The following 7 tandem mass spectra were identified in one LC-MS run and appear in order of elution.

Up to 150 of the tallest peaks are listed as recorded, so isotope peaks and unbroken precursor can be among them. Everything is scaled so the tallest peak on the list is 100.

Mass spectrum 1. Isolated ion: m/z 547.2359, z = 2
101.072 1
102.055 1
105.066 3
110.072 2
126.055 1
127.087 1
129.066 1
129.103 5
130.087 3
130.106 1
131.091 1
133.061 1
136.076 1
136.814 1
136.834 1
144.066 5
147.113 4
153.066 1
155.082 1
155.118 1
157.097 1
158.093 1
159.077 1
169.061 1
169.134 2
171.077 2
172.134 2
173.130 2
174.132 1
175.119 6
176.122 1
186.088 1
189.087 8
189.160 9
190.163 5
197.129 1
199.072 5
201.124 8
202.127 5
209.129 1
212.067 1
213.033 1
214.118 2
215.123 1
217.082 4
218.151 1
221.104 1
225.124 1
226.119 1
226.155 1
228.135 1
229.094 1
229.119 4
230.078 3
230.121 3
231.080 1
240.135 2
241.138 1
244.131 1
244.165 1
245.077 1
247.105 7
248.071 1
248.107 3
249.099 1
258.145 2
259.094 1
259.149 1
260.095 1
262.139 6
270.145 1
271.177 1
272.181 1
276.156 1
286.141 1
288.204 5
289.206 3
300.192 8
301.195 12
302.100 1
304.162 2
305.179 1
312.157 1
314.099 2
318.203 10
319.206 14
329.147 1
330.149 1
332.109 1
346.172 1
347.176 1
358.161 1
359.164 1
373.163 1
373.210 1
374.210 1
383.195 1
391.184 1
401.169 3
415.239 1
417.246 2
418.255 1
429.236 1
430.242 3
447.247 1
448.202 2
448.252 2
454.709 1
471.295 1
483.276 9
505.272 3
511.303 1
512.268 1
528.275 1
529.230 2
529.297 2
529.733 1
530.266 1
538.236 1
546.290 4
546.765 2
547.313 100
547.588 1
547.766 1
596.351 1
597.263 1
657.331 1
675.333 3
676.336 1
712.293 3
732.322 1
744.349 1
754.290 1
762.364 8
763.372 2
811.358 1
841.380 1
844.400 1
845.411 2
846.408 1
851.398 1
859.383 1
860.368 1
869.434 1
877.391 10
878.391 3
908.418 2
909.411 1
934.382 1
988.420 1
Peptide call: DTDSEEEIR
Estimated probability: 90%
Peak annotations: 175.119: y1 | 288.204: y2 | 417.246: y3 | 675.333: y5 | 762.364: y6 | 877.391: y7 | 217.082: b2 | 332.109: b3 | 158.093: y1-NH3 | 271.177: y2-NH3 | 528.275: y4-H2O | 744.349: y6-H2O | 859.383: y7-H2O | 860.368: y7-NH3 | 199.072: b2-H2O | 314.099: b3-H2O | 189.087: a2 | 538.236: parent-H2O++ | 102.055: imm E | 176.122: y1 13C | 676.336: y5 13C | 763.372: y6 13C | 878.391: y7 13C

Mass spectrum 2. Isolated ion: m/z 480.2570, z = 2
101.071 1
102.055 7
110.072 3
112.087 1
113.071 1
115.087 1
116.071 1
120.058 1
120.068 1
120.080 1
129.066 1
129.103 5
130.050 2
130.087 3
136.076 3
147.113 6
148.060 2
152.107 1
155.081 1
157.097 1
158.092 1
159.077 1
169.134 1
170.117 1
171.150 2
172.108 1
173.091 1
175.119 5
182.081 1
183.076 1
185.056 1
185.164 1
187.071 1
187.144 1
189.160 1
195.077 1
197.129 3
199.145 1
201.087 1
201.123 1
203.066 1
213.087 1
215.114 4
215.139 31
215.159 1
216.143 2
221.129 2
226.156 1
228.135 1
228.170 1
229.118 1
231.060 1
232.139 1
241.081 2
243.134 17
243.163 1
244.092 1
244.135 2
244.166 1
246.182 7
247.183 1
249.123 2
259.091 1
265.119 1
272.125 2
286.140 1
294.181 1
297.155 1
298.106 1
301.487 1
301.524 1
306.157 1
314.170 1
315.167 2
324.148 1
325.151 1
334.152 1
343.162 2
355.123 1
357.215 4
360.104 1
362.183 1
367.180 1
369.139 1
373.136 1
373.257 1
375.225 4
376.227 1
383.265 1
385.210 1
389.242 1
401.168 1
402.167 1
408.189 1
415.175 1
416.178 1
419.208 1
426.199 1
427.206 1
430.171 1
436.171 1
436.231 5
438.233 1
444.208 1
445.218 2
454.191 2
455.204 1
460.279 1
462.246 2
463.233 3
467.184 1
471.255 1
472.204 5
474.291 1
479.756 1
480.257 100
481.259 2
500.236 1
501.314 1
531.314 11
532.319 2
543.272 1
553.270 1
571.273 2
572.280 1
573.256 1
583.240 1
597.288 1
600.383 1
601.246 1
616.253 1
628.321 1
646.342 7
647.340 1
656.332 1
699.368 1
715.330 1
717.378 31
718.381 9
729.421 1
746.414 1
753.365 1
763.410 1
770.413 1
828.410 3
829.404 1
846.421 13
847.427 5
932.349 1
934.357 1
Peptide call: LEADGVEVK
Estimated probability: 99%
Peak annotations: 147.113: y1 | 246.182: y2 | 375.225: y3 | 474.291: y4 | 531.314: y5 | 646.342: y6 | 717.378: y7 | 846.421: y8 | 243.134: b2 | 314.170: b3 | 129.103: y1-H2O | 130.087: y1-NH3 | 228.170: y2-H2O | 357.215: y3-H2O | 699.368: y7-H2O | 828.410: y8-H2O | 215.139: a2 | 471.255: parent-H2O++ | 480.257: parent++ | 157.097: internal GV | 159.077: internal AD-CO | 173.091: internal EA-CO | 183.076: internal EA-H2O | 187.071: internal AD | 201.087: internal EA | 201.123: internal VE-CO | 229.118: internal VE | 244.092: internal ADG | 272.125: internal DGV | 286.140: internal GVE | 343.162: internal ADGV | 373.136: internal EADG | 385.210: internal GVEV | 401.168: internal DGVE | 102.055: imm E | 216.143: a2 13C | 244.135: b2 13C | 247.183: y2 13C | 376.227: y3 13C | 402.167: internal DGVE 13C | 532.319: y5 13C | 647.340: y6 13C | 718.381: y7 13C | 847.427: y8 13C

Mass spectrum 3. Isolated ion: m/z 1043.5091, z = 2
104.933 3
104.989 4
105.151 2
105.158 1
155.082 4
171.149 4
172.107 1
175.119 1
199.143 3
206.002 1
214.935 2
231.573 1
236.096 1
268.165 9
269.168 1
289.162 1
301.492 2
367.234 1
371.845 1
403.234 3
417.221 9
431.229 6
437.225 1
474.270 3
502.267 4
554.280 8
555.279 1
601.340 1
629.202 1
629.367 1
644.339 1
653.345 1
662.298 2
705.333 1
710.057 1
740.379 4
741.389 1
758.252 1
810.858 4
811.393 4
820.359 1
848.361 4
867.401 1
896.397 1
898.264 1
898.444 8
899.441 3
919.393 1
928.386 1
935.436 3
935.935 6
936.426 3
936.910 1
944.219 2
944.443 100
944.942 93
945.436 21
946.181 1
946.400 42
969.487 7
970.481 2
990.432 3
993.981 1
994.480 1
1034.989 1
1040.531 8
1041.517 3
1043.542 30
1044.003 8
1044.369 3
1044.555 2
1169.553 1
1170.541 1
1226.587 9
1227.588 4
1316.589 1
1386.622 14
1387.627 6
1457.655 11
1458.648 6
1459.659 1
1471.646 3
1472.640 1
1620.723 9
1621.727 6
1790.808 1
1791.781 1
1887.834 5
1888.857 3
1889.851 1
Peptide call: VVPGLYAC(cam)GEAASASVHGANR
Estimated probability: 99%
Peak annotations: 175.119: y1 | 289.162: y2 | 417.221: y4 | 554.280: y5 | 653.345: y6 | 740.379: y7 | 898.444: y9 | 969.487: y10 | 1040.531: y11 | 1169.553: y12 | 1226.587: y13 | 1386.622: y14 | 1457.655: y15 | 1620.723: y16 | 810.858: y16++ | 867.401: y17++ | 1790.808: y18 | 944.443: y19++ | 993.981: y20++ | 199.143: b2 | 629.367: b6 | 935.436: y19-H2O++ | 935.935: y19-NH3++ | 1170.541: b12-H2O | 171.149: a2 | 1034.989: parent-NH3++ | 155.082: internal PG | 268.165: internal PGL | 367.234: internal VPGL | 431.229: internal PGLY | 502.267: internal PGLYA | 662.298: internal PGLYAC(cam) | 269.168: internal PGL 13C | 555.279: y5 13C | 741.389: y7 13C | 899.441: y9 13C | 944.942: y19++ 13C | 945.436: y19++ 13C2 | 994.480: y20++ 13C | 1227.588: y13 13C | 1387.627: y14 13C | 1458.648: y15 13C | 1459.659: y15 13C2 | 1621.727: y16 13C

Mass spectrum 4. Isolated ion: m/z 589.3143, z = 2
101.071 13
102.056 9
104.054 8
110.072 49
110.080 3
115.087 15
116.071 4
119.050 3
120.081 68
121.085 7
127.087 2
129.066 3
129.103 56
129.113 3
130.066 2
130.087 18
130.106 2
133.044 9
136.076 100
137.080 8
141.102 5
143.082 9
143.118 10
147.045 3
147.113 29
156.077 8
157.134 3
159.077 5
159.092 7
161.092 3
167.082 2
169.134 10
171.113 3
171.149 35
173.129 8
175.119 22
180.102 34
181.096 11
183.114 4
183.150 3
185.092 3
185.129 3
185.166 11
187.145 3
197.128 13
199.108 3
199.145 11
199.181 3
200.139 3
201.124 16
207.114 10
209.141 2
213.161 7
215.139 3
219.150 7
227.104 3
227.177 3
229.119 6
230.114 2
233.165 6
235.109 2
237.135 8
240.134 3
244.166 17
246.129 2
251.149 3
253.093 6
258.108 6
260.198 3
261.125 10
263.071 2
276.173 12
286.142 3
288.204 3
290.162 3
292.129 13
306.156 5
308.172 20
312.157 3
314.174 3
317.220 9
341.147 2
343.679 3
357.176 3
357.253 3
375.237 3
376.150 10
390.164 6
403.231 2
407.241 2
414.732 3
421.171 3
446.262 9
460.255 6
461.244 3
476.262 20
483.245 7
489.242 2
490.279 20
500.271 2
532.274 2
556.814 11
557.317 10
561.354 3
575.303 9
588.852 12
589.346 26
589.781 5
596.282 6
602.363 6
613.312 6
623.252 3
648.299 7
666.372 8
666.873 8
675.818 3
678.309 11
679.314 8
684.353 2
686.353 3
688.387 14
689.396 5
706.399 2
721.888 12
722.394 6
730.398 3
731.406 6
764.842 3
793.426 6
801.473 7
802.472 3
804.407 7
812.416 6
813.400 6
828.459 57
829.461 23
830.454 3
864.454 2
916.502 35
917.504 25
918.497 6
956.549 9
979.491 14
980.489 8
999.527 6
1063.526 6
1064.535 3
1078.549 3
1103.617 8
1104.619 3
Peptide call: LM(ox)DLLEEGLK at M+1
Estimated probability: 90%
Peak annotations: 147.113: y1 | 260.198: y2 | 317.220: y3 | 446.262: y4 | 575.303: y5 | 688.387: y6 | 801.473: y7 | 916.502: y8 | 1063.526: y9 | 532.274: y9++ | 261.125: b2 | 376.150: b3 | 489.242: b4 | 129.103: y1-H2O | 130.087: y1-NH3 | 500.271: y9-CH4SO++ | 197.128: b2-CH4SO | 312.157: b3-CH4SO | 461.244: a4 | 556.814: parent-CH4SO++ | 102.056: imm E | 104.054: imm M | 557.317: parent-CH4SO++ 13C | 689.396: y6 13C | 802.472: y7 13C | 917.504: y8 13C | 1064.535: y9 13C
Likely interfering peptide: AAYQEVFKPENISLR/3 at m/z 588.98, with 143.082: b2 | 175.119: y1 | 288.204: y2 | 375.237: y3 | 602.363: y5 | 731.406: y6 | 828.459: y7 | 956.549: y8 | 1103.617: y9

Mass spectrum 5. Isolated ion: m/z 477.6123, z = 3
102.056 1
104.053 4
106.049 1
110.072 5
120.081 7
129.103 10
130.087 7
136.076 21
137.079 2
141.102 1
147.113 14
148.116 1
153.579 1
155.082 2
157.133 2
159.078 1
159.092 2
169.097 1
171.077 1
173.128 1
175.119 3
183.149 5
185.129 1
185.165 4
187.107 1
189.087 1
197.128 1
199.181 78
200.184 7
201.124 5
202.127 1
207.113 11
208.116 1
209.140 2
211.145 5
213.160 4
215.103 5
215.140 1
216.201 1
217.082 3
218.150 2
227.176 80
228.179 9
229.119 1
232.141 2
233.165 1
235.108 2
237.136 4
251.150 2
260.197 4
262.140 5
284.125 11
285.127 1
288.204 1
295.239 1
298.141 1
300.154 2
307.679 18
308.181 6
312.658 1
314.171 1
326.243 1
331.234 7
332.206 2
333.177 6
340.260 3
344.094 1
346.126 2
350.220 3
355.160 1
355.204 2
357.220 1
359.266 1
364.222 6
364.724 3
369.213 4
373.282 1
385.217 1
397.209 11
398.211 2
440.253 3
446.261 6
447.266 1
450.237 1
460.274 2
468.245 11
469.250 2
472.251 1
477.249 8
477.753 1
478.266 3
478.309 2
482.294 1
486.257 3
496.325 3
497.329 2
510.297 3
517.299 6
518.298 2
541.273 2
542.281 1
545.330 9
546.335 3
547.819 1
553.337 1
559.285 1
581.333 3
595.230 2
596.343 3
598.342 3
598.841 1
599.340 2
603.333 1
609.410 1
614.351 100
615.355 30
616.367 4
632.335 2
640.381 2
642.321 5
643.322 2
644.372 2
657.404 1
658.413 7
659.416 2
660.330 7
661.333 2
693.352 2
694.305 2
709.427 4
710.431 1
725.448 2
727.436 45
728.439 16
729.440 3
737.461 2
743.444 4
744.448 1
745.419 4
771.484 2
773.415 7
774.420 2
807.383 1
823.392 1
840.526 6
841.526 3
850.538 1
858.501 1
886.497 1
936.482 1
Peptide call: RDISSTLIVLADK
Estimated probability: 90%
Peak annotations: 147.113: y1 | 262.140: y2 | 333.177: y3 | 446.261: y4 | 545.330: y5 | 658.413: y6 | 385.217: b3 | 472.251: b4 | 559.285: b5 | 660.330: b6 | 773.415: b7 | 886.497: b8 | 129.103: y1-H2O | 130.087: y1-NH3 | 541.273: b5-H2O | 642.321: b6-H2O | 357.220: a3 | 632.335: a6 | 745.419: a7 | 858.501: a8 | 148.116: y1 13C | 447.266: y4 13C | 542.281: b5-H2O 13C | 546.335: y5 13C | 643.322: b6-H2O 13C | 659.416: y6 13C | 661.333: b6 13C | 774.420: b7 13C

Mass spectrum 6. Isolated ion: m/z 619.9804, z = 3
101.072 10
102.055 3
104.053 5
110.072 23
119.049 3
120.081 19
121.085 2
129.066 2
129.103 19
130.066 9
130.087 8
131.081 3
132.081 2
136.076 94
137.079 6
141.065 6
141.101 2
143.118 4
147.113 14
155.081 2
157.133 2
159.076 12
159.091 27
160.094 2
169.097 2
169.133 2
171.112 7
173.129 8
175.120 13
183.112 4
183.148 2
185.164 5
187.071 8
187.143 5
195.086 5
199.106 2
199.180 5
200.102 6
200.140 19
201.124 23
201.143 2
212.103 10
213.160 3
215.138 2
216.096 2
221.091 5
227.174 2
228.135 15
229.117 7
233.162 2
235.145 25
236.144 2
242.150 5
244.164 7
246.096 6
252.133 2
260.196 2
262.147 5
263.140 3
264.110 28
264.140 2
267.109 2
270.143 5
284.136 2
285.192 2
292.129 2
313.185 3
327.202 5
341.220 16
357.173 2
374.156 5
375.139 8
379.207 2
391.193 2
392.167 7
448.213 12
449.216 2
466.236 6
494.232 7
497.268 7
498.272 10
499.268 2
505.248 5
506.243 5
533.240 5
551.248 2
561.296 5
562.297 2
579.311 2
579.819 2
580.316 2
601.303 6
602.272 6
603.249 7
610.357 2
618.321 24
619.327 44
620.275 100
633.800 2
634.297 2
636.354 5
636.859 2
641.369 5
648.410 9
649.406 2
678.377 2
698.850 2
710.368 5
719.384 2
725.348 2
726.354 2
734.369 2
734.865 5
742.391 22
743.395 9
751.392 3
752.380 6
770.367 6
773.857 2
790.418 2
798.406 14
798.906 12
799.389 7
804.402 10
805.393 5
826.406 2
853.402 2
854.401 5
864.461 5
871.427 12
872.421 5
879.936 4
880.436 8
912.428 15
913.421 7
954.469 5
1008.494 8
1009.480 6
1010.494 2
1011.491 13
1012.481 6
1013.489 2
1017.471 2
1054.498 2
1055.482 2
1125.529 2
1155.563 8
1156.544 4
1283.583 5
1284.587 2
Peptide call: VYGAAIQFHEPFPPER
Estimated probability: 98%
Peak annotations: 175.120: y1 | 498.272: y4 | 742.391: y6 | 871.427: y7 | 1008.494: y8 | 1155.563: y9 | 698.850: y11++ | 734.369: y12++ | 798.406: y14++ | 879.936: y15++ | 263.140: b2 | 854.401: y7-NH3 | 633.800: y10-NH3++ | 235.145: a2 | 200.102: internal GAA | 292.129: internal YGA | 101.072: imm Q | 102.055: imm E | 110.072: imm H | 120.081: imm F | 136.076: imm Y | 121.085: imm F 13C | 137.079: imm Y 13C | 634.297: y10-NH3++ 13C | 743.395: y6 13C | 798.906: y14++ 13C | 880.436: y15++ 13C

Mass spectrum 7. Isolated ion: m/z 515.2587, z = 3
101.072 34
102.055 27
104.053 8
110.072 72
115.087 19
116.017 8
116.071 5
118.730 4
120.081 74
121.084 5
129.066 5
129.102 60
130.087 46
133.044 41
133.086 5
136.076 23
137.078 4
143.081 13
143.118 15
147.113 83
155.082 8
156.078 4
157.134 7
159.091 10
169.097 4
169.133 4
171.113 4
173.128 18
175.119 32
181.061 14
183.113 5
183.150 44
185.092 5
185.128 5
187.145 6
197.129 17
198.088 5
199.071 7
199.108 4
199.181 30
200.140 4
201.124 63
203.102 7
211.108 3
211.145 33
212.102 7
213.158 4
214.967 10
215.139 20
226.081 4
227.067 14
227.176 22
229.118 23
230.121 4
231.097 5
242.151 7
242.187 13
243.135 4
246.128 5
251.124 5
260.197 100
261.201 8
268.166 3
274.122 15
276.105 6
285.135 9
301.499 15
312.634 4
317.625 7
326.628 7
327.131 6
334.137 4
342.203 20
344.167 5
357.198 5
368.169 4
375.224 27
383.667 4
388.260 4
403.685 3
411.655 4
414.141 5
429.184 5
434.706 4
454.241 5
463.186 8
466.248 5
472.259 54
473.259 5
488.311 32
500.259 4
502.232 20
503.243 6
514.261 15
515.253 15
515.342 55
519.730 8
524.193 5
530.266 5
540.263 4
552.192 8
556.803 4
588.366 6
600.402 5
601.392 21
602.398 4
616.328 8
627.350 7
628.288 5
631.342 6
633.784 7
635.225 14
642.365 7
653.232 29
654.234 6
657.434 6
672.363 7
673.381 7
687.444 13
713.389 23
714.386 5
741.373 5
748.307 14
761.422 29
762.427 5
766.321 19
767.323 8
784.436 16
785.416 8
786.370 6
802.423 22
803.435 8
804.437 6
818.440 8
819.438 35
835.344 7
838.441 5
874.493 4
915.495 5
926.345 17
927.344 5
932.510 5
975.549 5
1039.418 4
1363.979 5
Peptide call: ENGMHTLC(cam)LLDIK
Estimated probability: 98%
Peak annotations: 147.113: y1 | 260.197: y2 | 375.224: y3 | 488.311: y4 | 601.392: y5 | 761.422: y6 | 975.549: y8 | 129.102: y1-H2O | 130.087: y1-NH3 | 242.187: y2-H2O | 226.081: b2-H2O | 227.067: b2-NH3 | 414.141: b4-H2O | 552.192: b5-NH3 | 276.105: b5-H2O++ | 653.232: b6-NH3 | 326.628: b6-H2O++ | 766.321: b7-NH3 | 383.667: b7-NH3++ | 926.345: b8-NH3 | 463.186: b8-H2O++ | 519.730: b9-H2O++ | 633.784: b11-H2O++ | 102.055: a1 | 342.203: internal LLD | 502.232: internal C(cam)LLD | 104.053: imm M | 110.072: imm H | 133.044: imm C(cam) | 261.201: y2 13C | 602.398: y5 13C | 654.234: b6-NH3 13C | 762.427: y6 13C | 767.323: b7-NH3 13C | 927.344: b8-NH3 13C

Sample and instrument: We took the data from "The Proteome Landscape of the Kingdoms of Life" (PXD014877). Experimental condition: organism: Gallus gallus; fraction: high-pH fraction 7. Proteins were digested with trypsin. Data were collected with HCD fragmentation on Q Exactive.